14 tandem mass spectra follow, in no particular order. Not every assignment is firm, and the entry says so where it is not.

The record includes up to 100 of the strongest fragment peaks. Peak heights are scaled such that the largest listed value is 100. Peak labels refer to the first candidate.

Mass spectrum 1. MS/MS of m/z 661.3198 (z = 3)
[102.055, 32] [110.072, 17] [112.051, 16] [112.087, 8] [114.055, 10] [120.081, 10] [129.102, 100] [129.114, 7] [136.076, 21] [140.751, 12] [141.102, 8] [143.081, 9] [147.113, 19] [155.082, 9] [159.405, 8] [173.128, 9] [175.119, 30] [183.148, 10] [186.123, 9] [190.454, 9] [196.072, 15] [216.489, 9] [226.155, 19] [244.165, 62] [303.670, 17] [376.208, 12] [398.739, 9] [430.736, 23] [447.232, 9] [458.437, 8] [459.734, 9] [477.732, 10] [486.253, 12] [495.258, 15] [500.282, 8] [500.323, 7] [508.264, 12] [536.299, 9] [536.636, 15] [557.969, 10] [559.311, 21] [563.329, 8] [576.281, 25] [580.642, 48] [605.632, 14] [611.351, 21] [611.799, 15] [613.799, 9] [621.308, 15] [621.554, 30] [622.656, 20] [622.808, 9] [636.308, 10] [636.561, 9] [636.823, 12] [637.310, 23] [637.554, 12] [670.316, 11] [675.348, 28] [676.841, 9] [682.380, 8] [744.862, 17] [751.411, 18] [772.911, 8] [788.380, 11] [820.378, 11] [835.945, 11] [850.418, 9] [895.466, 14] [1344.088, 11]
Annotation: no ion series assigned
Interpretation: not identified

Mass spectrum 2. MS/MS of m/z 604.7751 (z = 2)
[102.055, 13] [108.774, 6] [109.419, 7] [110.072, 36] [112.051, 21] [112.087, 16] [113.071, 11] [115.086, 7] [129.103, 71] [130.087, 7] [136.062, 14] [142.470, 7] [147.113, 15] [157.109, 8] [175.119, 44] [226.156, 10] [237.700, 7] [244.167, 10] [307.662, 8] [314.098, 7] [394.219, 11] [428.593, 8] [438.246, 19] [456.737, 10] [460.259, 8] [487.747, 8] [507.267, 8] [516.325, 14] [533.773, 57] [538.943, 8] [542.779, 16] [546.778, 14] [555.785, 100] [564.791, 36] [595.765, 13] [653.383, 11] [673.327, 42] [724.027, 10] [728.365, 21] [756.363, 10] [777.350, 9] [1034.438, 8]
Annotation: no ion series assigned
Interpretation: none found

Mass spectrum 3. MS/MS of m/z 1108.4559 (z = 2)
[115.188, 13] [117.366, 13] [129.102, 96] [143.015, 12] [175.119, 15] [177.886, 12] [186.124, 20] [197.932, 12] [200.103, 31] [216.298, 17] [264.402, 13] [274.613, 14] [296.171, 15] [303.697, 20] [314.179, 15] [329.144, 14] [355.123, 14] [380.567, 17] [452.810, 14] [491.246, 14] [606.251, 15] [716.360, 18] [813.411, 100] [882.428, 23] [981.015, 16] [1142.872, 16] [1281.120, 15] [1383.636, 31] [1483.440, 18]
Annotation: no ion series assigned
Interpretation: unidentified

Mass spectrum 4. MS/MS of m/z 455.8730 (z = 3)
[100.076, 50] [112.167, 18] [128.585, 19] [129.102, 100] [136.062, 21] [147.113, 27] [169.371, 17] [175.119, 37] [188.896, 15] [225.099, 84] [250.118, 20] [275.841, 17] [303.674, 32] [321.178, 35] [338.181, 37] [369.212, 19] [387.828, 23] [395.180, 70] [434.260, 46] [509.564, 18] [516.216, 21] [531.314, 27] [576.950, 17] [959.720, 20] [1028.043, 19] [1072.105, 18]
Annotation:
ion	m/z
y_1 +K	147.113
y_3 +SS	321.178
y_4 +L	434.260
y_5 +P	531.314
b_2 +SH	225.099
b_3 +I	338.181
y_1-H2O	129.102
Interpretation: SHISDQS(ph)PLSSK
Estimated confidence: 0.90
Alternatives: SHIS(ph)DQSPLSSK, 0.05
The fragments leave the site open.

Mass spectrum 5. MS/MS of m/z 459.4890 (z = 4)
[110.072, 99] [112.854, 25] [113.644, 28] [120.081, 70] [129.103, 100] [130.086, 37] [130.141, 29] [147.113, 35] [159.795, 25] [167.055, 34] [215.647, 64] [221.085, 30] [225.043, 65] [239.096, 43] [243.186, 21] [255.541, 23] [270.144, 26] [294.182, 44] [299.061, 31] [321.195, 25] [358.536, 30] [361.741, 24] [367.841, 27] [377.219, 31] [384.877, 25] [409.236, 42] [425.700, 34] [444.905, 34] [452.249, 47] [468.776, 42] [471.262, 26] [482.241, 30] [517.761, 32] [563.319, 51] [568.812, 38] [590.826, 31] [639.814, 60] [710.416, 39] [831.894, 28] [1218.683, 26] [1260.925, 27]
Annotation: no ion series assigned
Interpretation: none found

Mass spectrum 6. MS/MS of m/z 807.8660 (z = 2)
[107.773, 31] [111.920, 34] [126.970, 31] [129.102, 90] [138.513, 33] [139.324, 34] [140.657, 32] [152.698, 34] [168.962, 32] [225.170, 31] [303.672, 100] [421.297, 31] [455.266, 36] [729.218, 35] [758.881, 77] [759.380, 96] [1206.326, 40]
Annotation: no ion series assigned
Interpretation: none found

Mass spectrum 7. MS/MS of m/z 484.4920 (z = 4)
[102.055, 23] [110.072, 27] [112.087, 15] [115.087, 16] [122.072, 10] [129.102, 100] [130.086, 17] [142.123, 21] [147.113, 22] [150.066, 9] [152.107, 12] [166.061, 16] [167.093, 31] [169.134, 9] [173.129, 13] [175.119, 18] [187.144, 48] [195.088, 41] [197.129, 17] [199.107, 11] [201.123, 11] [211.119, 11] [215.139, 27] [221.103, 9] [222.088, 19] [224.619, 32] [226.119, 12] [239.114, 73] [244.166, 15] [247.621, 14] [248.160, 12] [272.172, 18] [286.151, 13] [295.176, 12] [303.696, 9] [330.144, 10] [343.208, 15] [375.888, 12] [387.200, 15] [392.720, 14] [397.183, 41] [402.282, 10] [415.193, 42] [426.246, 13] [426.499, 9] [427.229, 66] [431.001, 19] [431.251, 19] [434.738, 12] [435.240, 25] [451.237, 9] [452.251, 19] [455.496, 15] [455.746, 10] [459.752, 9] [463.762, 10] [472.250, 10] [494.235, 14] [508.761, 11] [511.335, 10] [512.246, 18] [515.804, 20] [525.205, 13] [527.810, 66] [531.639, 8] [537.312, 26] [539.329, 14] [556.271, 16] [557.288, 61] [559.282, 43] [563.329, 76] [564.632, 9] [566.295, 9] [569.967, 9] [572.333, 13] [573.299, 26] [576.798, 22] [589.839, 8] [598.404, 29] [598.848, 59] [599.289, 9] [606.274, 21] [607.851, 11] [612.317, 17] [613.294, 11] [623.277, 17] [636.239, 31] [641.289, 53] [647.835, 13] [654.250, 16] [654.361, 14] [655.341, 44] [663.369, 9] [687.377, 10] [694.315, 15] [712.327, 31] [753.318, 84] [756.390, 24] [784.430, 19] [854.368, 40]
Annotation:
ion	m/z
y_1 +K	147.113
y_3 +RV	402.282
y_5 +PV	598.404
y_10^2+	576.798
y_11^2+ +A	612.317
y_12^2+ +A	647.835
b_2 +ER	286.151
b_3 +E	415.193
b_4 +P	512.246
b_5 +E	641.289
b_6 +A	712.327
y_1-H2O	129.102
y_1-NH3	130.086
y_10-H3PO4^2+	527.810
y_11-H3PO4^2+	563.329
y_12-H3PO4^2+	598.848
y_13-H3PO4^2+	663.369
b_3-H2O	397.183
b_4-H2O	494.235
b_4-H2O^2+	247.621
b_5-H2O	623.277
b_6-H2O	694.315
a_1	102.055
a_3	387.200
a_5	613.294
immonium R-NH3	112.087
Interpretation: EREPEAASSRGS(ph)PVRVK
Estimated confidence: 0.65
Alternatives: EREPEAASS(ph)RGSPVRVK, 0.20; EREPEAAS(ph)SRGSPVRVK, 0.15
The fragments leave the site open.

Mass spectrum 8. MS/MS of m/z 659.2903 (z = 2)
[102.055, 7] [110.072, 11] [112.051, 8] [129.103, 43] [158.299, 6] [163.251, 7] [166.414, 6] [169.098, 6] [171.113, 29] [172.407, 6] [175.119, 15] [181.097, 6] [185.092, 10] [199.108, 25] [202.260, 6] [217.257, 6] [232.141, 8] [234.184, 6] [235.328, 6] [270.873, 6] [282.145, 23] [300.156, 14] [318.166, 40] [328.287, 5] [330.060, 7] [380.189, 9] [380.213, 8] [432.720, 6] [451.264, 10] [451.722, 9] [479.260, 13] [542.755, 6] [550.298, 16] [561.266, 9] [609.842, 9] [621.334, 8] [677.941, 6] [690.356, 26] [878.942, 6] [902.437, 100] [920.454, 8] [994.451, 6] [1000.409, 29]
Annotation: no ion series assigned
Interpretation: no reliable match

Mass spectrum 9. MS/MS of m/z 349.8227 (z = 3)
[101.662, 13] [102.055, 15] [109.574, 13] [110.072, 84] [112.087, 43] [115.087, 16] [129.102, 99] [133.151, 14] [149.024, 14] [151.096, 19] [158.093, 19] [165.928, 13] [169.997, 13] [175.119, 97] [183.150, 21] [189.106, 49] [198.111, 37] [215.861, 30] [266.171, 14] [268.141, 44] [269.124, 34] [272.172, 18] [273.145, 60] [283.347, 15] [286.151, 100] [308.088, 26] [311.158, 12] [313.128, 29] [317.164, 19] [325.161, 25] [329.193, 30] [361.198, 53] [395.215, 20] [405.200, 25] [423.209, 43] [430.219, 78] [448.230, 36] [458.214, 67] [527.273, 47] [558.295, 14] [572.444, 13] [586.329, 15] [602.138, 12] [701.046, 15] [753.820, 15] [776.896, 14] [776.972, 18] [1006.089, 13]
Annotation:
ion	m/z
y_1 +R	175.119
y_2 +W	361.198
y_4^2+ +PS(ph)	313.128
b_2 +ER	286.151
b_3 +H	423.209
y_1-NH3	158.093
y_3-H3PO4	430.219
y_4-H3PO4	527.273
b_2-H2O	268.141
b_2-NH3	269.124
b_3-H2O	405.200
a_1	102.055
a_3	395.215
parent-H3PO4^3+	317.164
immonium H	110.072
immonium R-NH3	112.087
Interpretation: ERHPS(ph)WR
Estimated confidence: 0.99

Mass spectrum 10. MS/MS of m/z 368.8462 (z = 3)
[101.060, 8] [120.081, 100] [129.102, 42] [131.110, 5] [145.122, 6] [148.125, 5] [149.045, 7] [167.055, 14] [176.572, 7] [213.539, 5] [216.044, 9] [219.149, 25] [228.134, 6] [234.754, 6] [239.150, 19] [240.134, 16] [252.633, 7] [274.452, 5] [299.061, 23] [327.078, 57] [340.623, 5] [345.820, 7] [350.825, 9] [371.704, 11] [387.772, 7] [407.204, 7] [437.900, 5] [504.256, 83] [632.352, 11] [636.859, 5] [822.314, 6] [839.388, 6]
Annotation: no ion series assigned
Interpretation: unidentified

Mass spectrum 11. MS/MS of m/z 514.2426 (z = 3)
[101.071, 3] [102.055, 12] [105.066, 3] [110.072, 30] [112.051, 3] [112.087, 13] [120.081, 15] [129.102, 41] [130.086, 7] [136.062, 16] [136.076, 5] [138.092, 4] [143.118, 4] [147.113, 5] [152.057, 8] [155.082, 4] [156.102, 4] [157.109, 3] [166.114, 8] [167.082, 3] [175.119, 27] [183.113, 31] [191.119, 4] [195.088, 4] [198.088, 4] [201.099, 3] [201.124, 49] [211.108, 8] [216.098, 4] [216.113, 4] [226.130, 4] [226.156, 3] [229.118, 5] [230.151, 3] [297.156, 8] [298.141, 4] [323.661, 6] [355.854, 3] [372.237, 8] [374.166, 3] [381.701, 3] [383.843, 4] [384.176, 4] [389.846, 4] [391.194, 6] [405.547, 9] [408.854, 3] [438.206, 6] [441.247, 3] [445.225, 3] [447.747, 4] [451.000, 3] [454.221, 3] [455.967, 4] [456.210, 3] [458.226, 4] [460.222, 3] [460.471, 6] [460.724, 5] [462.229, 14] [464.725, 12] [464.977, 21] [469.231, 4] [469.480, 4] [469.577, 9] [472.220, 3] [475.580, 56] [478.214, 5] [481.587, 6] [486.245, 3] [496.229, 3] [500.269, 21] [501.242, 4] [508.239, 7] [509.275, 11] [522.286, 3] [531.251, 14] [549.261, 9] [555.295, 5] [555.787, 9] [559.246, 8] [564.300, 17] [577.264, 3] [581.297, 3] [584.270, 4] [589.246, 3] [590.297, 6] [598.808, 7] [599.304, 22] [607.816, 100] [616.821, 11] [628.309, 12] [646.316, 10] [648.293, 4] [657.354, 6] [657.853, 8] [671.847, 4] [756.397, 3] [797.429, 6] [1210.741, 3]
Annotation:
ion	m/z
y_1 +R	175.119
y_3 +SE	391.194
y_4 +A	462.229
y_5 +S	549.261
y_6 +P	646.316
y_6^2+	323.661
y_11^3+	438.206
b_2 +EV	229.118
y_1-H2O	157.109
y_3-NH3	374.166
y_5-H2O	531.251
y_6-H2O	628.309
y_7-H2O	756.397
y_9-H3PO4^2+	500.269
y_10-H3PO4^2+	564.300
y_11-H3PO4^2+	607.816
y_11-NH3^2+	648.293
y_12-H3PO4^2+	657.354
b_2-H2O	211.108
b_3-H2O	298.141
b_7-H3PO4	797.429
b_8-H3PO4^2+	447.747
a_1	102.055
a_2	201.124
parent-H3PO4^3+	481.587
parent-H2O^3+	508.239
immonium Q	101.071
immonium R-NH3	112.087
y_12-H3PO4^2+ isotope	657.853
Interpretation: EVSQS(ph)RKPSASER
Estimated confidence: 0.90
Alternatives: EVS(ph)QSRKPSASER, 0.05
The fragments leave the site open.

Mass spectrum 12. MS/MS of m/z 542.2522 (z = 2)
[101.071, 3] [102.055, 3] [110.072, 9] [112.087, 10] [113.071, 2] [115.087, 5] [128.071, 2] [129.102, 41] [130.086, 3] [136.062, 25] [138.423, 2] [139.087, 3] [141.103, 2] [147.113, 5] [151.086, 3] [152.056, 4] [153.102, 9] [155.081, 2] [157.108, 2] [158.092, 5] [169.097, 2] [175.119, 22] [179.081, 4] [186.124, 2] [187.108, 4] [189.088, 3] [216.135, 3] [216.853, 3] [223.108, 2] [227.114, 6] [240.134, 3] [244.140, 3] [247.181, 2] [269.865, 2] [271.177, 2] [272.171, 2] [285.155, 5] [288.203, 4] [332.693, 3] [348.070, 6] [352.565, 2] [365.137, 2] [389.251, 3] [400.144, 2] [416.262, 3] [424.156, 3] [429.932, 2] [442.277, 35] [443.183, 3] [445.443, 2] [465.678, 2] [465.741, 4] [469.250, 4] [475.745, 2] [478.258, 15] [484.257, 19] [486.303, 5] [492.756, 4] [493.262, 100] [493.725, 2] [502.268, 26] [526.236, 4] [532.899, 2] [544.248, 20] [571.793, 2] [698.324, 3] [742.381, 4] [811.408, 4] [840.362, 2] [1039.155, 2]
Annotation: no ion series assigned
Interpretation: not identified

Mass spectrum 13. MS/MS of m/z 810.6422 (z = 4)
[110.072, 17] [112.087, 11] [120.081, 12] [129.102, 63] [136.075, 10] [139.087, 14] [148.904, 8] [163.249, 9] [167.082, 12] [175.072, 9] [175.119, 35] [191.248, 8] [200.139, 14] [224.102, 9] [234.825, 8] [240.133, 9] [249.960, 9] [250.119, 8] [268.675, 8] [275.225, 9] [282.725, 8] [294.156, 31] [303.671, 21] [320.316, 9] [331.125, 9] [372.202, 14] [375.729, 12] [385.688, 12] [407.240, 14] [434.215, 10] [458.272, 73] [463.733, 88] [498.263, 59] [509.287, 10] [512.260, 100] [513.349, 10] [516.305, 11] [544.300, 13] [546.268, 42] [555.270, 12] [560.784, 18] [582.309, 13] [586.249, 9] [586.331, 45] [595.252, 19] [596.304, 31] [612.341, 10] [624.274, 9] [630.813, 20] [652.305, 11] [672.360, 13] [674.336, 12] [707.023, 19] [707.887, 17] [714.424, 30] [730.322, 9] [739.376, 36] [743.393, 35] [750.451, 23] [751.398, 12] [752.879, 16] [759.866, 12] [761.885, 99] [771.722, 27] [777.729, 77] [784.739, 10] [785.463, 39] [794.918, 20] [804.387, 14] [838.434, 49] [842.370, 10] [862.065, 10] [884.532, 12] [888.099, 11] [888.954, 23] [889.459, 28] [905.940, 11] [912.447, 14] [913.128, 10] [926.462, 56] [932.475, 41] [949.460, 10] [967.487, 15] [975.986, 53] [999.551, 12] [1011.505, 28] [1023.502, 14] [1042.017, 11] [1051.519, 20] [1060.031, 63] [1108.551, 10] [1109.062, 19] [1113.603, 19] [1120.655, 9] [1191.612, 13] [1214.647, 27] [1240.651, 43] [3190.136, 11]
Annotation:
ion	m/z
y_1 +R	175.119
y_4 +PVS	458.272
y_5 +Q	586.331
y_6 +K	714.424
y_7 +A	785.463
y_8 +V	884.532
y_9 +D	999.551
y_10 +N	1113.603
y_11 +T	1214.647
y_13^2+ +SL	707.887
y_14^2+ +S	751.398
y_15^2+ +S	794.918
y_16^2+ +S	838.434
y_17^2+ +T	888.954
y_18^2+ +S	932.475
y_19^2+ +S	975.986
y_20^2+ +A	1011.505
y_21^2+ +P	1060.031
y_21^3+	707.023
y_22^2+ +P	1108.551
y_22^3+	739.376
b_3 +GVH	294.156
b_4 +I	407.240
b_5 +H	544.300
b_6 +Q	672.360
b_7 +A	743.393
b_7^2+	372.202
y_19-NH3^2+	967.487
y_21-NH3^2+	1051.519
b_2-H2O	139.087
b_10-H3PO4	926.462
b_10-H3PO4^2+	463.733
b_11-H3PO4	1023.502
b_11-H3PO4^2+	512.260
b_12-H3PO4^2+	560.784
b_13-H3PO4	1191.612
b_13-H3PO4^2+	596.304
a_2	129.102
a_5	516.305
internal SS	175.072
internal AK	200.139
internal TND	331.125
immonium H	110.072
immonium R-NH3	112.087
y_17^2+ isotope	889.459
y_22^2+ isotope	1109.062
Interpretation: GVHIHQAGGS(ph)PPASSTSSSSLTNDVAKQPVSR
Estimated confidence: 0.99

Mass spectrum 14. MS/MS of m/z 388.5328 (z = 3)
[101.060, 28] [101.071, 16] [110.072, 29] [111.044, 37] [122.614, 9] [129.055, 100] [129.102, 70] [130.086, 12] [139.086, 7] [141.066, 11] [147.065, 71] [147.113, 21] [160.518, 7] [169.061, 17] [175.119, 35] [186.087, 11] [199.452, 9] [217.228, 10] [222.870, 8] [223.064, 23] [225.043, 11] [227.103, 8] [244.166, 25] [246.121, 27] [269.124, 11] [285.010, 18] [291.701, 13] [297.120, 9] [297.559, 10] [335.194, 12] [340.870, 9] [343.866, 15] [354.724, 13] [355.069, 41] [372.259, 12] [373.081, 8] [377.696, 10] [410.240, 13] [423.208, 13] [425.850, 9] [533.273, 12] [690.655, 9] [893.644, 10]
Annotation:
ion	m/z
y_1 +K	147.113
y_2 +P	244.166
y_3 +K	372.259
y_5^2+ +PI	291.701
b_2 +QG	186.087
y_1-H2O	129.102
y_1-NH3	130.086
b_2-NH3	169.061
b_3-NH3	297.120
a_1	101.071
Interpretation: QGQTS(ph)PIKPK
Estimated confidence: 0.65
Alternatives: QGQT(ph)SPIKPK, 0.35
The fragments leave the site open.

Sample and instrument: Sample species: Homo sapiens. Recorded on Q Exactive HF.